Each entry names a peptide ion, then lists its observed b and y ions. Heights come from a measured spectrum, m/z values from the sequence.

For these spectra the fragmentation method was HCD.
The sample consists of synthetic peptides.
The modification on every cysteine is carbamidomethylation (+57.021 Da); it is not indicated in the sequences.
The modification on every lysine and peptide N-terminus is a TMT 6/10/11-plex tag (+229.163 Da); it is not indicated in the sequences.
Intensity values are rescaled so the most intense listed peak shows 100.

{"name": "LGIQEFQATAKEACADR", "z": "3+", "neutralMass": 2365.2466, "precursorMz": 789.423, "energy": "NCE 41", "peakList": [[175.119, 100, "y1"], [290.146, 5, "y2"], [343.254, 40, "b1"], [361.183, 8, "y3"], [400.276, 74, "b2"], [513.360, 56, "b3"], [521.214, 9, "y4"], [539.779, 3, "y7²⁺"], [575.298, 6, "y8²⁺"], [592.251, 32, "y5"], [625.822, 5, "y9²⁺"], [641.418, 43, "b4"], [661.340, 4, "y10²⁺"], [721.293, 11, "y6"], [725.370, 3, "y11²⁺"], [770.461, 51, "b5"], [798.904, 5, "y12²⁺"], [823.488, 2, "b11²⁺"], [863.425, 2, "y13²⁺"], [888.009, 2, "b12²⁺"], [917.529, 13, "b6"], [927.454, 3, "y14²⁺"], [1003.543, 1, "b14²⁺"], [1012.507, 3, "y16²⁺"], [1045.588, 9, "b7"], [1078.551, 5, "y7"], [1096.575, 5, "b16²⁺"], [1116.625, 5, "b8"], [1149.588, 7, "y8"], [1217.673, 3, "b9"], [1250.636, 6, "y9"], [1288.710, 2, "b10"], [1321.673, 7, "y10"], [1449.732, 4, "y11"], [1596.800, 3, "y12"], [1725.843, 2, "y13"]]}

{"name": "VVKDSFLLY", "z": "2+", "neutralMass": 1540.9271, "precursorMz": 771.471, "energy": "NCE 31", "peakList": [[182.081, 1, "y1"], [295.165, 3, "y2"], [329.239, 6, "b1"], [428.307, 3, "b2"], [450.800, 38, "b4²⁺"], [494.316, 9, "b5²⁺"], [567.850, 45, "b6²⁺"], [624.392, 100, "b7²⁺"], [680.934, 75, "b8²⁺"], [900.592, 1, "b4"], [1114.635, 2, "y7"], [1134.692, 2, "b6"], [1213.703, 3, "y8"], [1247.776, 2, "b7"]]}

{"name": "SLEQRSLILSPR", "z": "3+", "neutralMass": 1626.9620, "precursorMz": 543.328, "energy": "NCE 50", "peakList": [[175.119, 86, "y1"], [272.172, 39, "y2"], [317.202, 100, "b1"], [359.204, 22, "y3"], [422.248, 38, "b5²⁺"], [430.286, 69, "b2"], [465.764, 24, "b6²⁺"], [472.288, 40, "y4"], [522.306, 23, "b7²⁺"], [535.327, 4, "y9²⁺"], [559.329, 80, "b3"], [578.848, 7, "b8²⁺"], [585.372, 26, "y5"], [635.390, 2, "b9²⁺"], [687.387, 22, "b4"], [698.456, 11, "y6"], [785.488, 22, "y7"], [843.489, 2, "b5"], [930.521, 3, "b6"]]}

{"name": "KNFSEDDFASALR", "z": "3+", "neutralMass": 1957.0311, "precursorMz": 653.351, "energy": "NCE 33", "peakList": [[175.119, 42, "y1"], [288.203, 2, "y2"], [294.218, 8, "b1²⁺"], [351.239, 13, "b2²⁺"], [359.240, 3, "y3"], [424.773, 16, "b3²⁺"], [446.272, 7, "y4"], [468.289, 14, "b4²⁺"], [517.309, 8, "y5"], [532.811, 14, "b5²⁺"], [587.428, 2, "b1"], [590.324, 39, "b6²⁺"], [647.838, 100, "b7²⁺"], [664.378, 43, "y6"], [701.471, 2, "b2"], [721.372, 25, "b8²⁺"], [756.890, 24, "b9²⁺"], [779.405, 23, "y7"], [800.406, 16, "b10²⁺"], [835.925, 14, "b11²⁺"], [892.467, 10, "b12²⁺"], [894.432, 13, "y8"], [1023.474, 7, "y9"], [1110.506, 10, "y10"], [1257.575, 2, "y11"], [1371.618, 3, "y12"]]}